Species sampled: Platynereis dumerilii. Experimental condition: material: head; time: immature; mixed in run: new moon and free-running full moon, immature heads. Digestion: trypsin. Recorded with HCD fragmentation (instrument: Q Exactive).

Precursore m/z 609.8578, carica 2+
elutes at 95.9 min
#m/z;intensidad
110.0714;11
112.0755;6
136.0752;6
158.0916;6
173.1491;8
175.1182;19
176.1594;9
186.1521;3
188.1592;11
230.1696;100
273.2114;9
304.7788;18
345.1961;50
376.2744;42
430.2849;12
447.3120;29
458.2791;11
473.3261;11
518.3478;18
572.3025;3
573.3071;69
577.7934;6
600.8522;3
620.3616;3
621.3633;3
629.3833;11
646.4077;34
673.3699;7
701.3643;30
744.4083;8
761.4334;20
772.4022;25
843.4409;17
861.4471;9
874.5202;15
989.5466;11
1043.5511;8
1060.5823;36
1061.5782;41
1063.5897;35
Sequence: [TMT6plex]-DIDQAAK[TMT6plex] (prob. 0.99)
Molecular formula: C47[13C]8H93N11[15N]2O17 | Precursor error: -0.9 ppm | Bond coverage: 6 of 6
Fragment ions: 230.1696 cleaved tag; 345.1961 b1; 376.2744 y1; 430.2849 a2; 447.3120 y2; 458.2791 b2; 518.3478 y3; 573.3071 b3; 600.8522 p-H2O^2+; 629.3833 y4-NH3; 646.4077 y4; 673.3699 a4; 701.3643 b4; 744.4083 y5-NH3; 761.4334 y5; 772.4022 b5; 843.4409 b6; 874.5202 y6